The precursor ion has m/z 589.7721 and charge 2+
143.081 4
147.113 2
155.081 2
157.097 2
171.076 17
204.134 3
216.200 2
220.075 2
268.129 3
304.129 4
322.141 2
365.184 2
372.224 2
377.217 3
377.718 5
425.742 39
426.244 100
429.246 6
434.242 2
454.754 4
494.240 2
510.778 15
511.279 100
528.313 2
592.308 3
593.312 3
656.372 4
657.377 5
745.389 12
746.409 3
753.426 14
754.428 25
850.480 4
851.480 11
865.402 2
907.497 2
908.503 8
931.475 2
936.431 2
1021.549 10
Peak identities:
147.113,y1 +K
931.475,y9
220.075,a2
Top hit: C(+57.02)SGEPSISDVK
Confidence in the match: 60%

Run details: Sample source (organism): Bos taurus. Cleavage enzyme: trypsin. These are HCD spectra acquired on Q Exactive.